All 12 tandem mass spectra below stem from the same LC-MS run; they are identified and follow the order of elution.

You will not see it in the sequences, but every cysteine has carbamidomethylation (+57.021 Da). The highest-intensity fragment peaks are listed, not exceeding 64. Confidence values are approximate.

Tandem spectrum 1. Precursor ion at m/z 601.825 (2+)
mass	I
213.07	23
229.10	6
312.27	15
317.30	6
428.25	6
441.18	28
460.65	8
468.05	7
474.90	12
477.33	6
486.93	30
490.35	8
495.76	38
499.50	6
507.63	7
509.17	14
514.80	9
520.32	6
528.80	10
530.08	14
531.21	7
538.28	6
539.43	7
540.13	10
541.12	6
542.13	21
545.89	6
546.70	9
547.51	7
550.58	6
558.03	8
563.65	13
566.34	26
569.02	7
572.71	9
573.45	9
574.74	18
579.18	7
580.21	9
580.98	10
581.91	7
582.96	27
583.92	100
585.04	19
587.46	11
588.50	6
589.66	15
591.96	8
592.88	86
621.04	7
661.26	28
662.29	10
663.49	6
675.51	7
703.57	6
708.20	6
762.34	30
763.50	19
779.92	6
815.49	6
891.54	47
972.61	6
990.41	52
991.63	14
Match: LVVETGNSVER (confidence 98%)
Intensity explained: 40%
Bonds covered: 4 of 10
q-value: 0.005
Annotation: y6 at 661.26, y7 +T at 762.34, y8 +E at 891.54, y9 +V at 990.41, y9^2 at 495.76, b2 +LV at 213.07, b3 +V at 312.27, b4 +E at 441.18, b5 +T at 542.13, prec-H2O^2 at 592.88, y6 13C at 662.29, y7 13C at 763.50

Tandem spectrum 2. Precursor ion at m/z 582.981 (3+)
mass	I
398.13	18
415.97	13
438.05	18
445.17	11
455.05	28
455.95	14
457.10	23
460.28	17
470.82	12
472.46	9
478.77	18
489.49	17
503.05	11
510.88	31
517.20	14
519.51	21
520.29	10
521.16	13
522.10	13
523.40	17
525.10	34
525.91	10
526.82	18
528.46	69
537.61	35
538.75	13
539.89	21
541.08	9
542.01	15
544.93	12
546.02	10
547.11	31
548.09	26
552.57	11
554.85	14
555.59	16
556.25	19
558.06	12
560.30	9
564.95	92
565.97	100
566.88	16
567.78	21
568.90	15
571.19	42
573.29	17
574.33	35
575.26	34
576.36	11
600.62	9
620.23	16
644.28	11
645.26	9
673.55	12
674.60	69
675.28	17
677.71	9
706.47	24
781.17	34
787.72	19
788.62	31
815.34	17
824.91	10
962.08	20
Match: VSISKENTTIVDGAGQK (confidence 99%)
Intensity explained: 15%
Bonds covered: 7 of 16
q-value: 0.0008
Annotation: y5 at 460.28, y7 +VD at 674.60, y8 +I at 787.72, y9^2 +T at 445.17, y11^2 +NT at 552.57, y15^2 at 781.17, y16^2 +S at 824.91, b10^2 at 537.61

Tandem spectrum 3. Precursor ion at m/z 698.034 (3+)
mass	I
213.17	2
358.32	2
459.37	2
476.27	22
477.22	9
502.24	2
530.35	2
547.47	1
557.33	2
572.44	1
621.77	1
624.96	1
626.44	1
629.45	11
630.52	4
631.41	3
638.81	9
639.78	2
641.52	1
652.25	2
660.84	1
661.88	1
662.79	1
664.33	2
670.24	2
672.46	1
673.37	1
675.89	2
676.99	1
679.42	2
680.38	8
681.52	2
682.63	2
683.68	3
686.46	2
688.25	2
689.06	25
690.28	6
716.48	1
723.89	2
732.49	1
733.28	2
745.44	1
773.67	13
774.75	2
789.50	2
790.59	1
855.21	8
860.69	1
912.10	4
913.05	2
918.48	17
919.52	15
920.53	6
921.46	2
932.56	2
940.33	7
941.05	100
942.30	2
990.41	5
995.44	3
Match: LVGNYGEVFDRNVGAGSPLK (confidence 99%)
Intensity explained: 17%
Bonds covered: 6 of 19
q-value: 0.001
Annotation: y7 at 629.45, y13^2 at 680.38, y15^2 +GE at 773.67, y16^2 +Y at 855.21, y17^2 +N at 912.10, y18^2 +G at 940.33, b7 at 733.28, b5-NH3 at 530.35, y7 13C at 630.52

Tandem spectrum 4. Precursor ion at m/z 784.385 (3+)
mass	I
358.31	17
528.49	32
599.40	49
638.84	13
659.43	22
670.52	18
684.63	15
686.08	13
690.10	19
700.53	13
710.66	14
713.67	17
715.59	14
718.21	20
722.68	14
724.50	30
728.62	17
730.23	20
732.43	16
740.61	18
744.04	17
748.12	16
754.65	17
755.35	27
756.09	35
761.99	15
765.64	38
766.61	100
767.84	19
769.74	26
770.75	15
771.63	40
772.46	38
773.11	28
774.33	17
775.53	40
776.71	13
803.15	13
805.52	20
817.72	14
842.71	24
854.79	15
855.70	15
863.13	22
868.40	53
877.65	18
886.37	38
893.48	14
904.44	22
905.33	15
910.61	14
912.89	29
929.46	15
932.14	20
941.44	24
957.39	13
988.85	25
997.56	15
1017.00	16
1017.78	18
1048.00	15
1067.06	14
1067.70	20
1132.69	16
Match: SLDDTDASVINTNYATAAGLNPK (confidence 99%)
Intensity explained: 25%
Bonds covered: 11 of 22
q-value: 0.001
Annotation: y3 +NPK at 358.31, y5 +GL at 528.49, y6 +A at 599.40, y7 +A at 670.52, y8 +T at 771.63, y9 +A at 842.71, y14^2 at 724.50, y16^2 +SV at 817.72, y18^2 +DA at 910.61, y22^2 at 1132.69, b8 at 805.52, b9 +V at 904.44, b14^2 at 755.35, b20^2 at 997.56, b9 13C at 905.33

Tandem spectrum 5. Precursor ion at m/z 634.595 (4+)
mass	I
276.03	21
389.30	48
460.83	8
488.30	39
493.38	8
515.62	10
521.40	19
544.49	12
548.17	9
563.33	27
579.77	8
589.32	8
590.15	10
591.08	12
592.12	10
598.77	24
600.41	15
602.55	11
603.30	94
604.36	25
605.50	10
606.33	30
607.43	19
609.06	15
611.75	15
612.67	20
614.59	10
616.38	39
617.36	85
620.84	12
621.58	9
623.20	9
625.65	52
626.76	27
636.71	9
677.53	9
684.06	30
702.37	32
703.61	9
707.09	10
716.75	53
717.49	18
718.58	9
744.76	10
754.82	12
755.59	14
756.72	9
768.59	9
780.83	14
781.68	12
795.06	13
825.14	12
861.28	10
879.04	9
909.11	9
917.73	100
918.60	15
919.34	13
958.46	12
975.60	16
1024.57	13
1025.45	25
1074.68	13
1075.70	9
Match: FVALSSKDRFPALQSGEVDVLTR (confidence 90%)
Intensity explained: 36%
Bonds covered: 7 of 22
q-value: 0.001
Annotation: y2 +TR at 276.03, y3 +L at 389.30, y4 +V at 488.30, y5 +D at 603.30, y6 +V at 702.37, y9 +SGE at 975.60, y11^2 +LQ at 609.06, b14^2 at 780.83, b17^2 +SGE at 917.73, b19^2 +VD at 1024.57, b13^2 or b20^3 at 716.75, y5 13C at 604.36

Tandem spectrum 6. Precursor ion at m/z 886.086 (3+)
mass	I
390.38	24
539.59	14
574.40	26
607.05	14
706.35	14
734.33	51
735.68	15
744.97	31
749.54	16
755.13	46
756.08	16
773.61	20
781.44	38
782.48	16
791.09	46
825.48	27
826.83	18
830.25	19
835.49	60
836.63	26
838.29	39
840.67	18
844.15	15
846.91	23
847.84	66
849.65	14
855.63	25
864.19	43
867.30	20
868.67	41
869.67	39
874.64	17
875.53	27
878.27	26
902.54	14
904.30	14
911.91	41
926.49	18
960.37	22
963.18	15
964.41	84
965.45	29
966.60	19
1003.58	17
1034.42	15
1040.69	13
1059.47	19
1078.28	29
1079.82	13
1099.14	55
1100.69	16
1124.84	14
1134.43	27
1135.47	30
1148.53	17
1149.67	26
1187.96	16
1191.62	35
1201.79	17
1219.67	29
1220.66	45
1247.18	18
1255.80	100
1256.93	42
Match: SYAGKIDGDSESQVAAIETCIADGAK (confidence 90%)
Intensity explained: 40%
Bonds covered: 10 of 25
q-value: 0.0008
Annotation: y4 at 390.38, y6 +IA at 574.40, y7 +C at 734.33, y8 +T at 835.49, y9 +E at 964.41, y11 +AI at 1148.53, y12 +A at 1219.67, y17^2 at 875.53, b15^2 at 755.13, b17^2 +AI at 846.91, b18^2 +E at 911.91, b22^2 at 1134.43, b23^2 +D at 1191.62, b25^2 +GA at 1255.80, y10-H2O at 1059.47, b16-H2O^2 at 781.44, b18-H2O^2 at 902.54, y8 13C at 836.63, y9 13C at 965.45

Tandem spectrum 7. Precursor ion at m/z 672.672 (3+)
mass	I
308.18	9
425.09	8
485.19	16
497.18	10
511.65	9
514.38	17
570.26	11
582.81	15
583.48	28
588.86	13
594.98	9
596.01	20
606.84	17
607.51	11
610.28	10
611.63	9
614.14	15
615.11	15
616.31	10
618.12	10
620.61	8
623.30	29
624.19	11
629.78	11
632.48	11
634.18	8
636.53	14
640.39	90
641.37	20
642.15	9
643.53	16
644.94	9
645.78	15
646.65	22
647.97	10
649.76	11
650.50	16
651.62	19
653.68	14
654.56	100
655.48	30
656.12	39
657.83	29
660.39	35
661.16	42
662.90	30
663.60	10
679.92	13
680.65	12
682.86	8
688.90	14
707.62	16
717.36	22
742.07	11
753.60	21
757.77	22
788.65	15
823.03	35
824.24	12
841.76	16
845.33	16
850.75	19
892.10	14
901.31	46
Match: NTTWTISRDTSLGFNFR (confidence 99%)
Intensity explained: 28%
Bonds covered: 9 of 16
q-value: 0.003
Annotation: y4 at 583.48, y5 +G at 640.39, y6 +L at 753.60, y10^2 at 606.84, y11^2 +S at 650.50, y13^2 +TI at 757.77, y14^2 +W at 850.75, y15^2 +T at 901.31, b10^2 at 588.86, b11^2 +S at 632.48, b12^2 +L at 688.90, b6 or b13^2 at 717.36, y5 13C at 641.37

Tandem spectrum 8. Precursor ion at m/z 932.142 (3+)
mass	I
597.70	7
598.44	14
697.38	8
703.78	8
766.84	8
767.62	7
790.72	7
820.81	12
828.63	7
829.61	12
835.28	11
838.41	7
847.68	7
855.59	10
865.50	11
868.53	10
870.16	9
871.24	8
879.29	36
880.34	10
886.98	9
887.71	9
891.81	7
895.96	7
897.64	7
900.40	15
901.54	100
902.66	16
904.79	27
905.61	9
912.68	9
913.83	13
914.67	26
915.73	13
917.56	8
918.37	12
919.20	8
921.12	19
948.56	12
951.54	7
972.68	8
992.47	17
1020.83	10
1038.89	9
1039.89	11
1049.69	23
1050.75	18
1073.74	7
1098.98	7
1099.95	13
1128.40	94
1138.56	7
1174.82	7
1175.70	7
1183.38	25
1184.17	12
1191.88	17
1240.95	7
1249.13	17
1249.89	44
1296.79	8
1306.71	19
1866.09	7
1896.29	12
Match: ALIDQGVDILTQHTDTTAPMQVAAER (confidence 90%)
Intensity explained: 31%
Bonds covered: 10 of 25
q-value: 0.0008
Annotation: y8 at 901.54, y9 +A at 972.68, y10 +T at 1073.74, y15^2 at 828.63, y16^2 +T at 879.29, y18^2 +IL at 992.47, y19^2 +D at 1049.69, y20^2 +V at 1098.98, y22^2 +QG at 1191.88, y23^2 +D at 1249.13, b6 at 598.44, b7 +V at 697.38, y16-H2O^2 at 870.16, y24-H2O^2 at 1296.79, y8 13C at 902.66

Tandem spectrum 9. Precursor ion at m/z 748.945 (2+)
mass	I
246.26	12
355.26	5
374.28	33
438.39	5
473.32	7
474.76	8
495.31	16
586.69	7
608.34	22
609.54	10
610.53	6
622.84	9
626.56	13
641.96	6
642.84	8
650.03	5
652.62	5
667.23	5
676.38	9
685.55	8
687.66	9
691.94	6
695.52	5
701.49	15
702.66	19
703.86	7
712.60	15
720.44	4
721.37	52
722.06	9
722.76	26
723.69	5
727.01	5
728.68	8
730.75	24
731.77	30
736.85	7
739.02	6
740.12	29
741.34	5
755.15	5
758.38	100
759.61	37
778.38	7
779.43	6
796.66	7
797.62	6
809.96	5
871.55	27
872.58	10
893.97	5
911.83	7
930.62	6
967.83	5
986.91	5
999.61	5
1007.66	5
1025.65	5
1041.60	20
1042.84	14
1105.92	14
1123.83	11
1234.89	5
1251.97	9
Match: LTVAAGLLGDIVQAR (confidence 99%)
Intensity explained: 51%
Bonds covered: 8 of 14
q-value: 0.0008
Annotation: y2 +AR at 246.26, y3 +Q at 374.28, y4 +V at 473.32, y6 +DI at 701.49, y7 +G at 758.38, y8 +L at 871.55, y10 +GL at 1041.60, y13^2 +VAA at 641.96, b7 at 626.56, b9 +LG at 796.66, b12 +DIV at 1123.83, b13 +Q at 1251.97, b5-H2O at 438.39, b6-H2O at 495.31, b7-H2O at 608.34, b8-H2O at 721.37, b12-H2O at 1105.92, b13-NH3 at 1234.89, prec-H2O^2 at 740.12, y8 13C at 872.58

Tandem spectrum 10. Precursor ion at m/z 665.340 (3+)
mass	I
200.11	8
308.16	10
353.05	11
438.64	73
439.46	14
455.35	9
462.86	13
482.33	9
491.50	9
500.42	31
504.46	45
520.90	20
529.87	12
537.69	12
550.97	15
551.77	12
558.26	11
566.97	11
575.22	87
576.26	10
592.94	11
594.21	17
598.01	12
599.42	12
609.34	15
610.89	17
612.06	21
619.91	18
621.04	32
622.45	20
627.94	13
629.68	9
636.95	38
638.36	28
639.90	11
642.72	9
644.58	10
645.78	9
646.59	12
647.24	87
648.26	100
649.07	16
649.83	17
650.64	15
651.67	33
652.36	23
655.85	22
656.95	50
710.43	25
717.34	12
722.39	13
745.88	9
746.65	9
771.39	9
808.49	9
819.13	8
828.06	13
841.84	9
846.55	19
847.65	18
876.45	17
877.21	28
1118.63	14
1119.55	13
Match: ILIDPFFTGNPGFAGQDGK (confidence 90%)
Intensity explained: 38%
Bonds covered: 8 of 18
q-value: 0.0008
Annotation: y5 at 504.46, y6 +A at 575.22, y7 +F at 722.39, y9 +PG at 876.45, y9^2 at 438.64, y13^2 at 648.26, y16^2 +DPF at 828.06, b4 at 455.35, b7 +PFF at 846.55, b10 +TGN at 1118.63, b12^2 +PG at 636.95, b13^2 +F at 710.43, b14^2 +A at 745.88, y6-NH3 at 558.26, b10-H2O^2 at 550.97, y6 13C at 576.26

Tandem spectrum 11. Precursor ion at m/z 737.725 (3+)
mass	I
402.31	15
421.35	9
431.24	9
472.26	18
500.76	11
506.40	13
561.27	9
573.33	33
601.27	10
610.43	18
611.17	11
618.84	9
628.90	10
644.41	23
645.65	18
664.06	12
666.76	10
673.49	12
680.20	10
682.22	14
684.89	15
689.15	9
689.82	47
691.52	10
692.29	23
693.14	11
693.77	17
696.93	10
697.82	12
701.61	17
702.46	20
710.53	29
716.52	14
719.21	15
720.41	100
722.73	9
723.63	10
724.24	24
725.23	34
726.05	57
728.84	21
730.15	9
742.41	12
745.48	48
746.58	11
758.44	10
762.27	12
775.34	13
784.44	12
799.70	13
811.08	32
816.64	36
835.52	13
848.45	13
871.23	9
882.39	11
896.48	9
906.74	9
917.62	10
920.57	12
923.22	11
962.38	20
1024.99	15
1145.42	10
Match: FSDVGWTDITATTATATVLLK (confidence 90%)
Intensity explained: 24%
Bonds covered: 7 of 20
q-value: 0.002
Annotation: y4 at 472.26, y5 +T at 573.33, y6 +A at 644.41, y7 +T at 745.48, y8 +A at 816.64, y9 +T at 917.62, b6 at 692.29, b15^2 at 784.44, b16-H2O^2 at 811.08, b7-H2O or b15-H2O^2 at 775.34, b6 13C at 693.14, y7 13C at 746.58

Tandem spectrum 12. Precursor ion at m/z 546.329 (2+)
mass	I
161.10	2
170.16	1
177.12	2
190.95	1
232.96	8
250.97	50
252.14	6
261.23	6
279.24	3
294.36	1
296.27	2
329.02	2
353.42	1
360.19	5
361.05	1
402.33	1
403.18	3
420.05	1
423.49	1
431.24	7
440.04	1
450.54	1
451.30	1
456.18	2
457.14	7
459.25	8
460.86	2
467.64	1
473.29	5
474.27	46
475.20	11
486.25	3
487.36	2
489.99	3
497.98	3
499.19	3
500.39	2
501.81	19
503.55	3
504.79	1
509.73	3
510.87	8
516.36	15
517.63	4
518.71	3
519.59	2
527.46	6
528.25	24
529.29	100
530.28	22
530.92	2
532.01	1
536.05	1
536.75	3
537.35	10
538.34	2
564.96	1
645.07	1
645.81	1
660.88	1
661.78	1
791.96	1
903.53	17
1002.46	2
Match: FLGLLPYVVA (confidence 90%)
Intensity explained: 13%
Bonds covered: 4 of 9
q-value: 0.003
Annotation: b2 +FL at 261.23, b4 +GL at 431.24, b8 at 903.53, b9 +V at 1002.46, a4 at 403.18, a5 at 516.36, prec-H2O^2 at 537.35

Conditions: Proteins were proteolysed with trypsin. The instrument was LTQ Orbitrap Elite. MS2 resolution: low (0.5 m/z tolerance).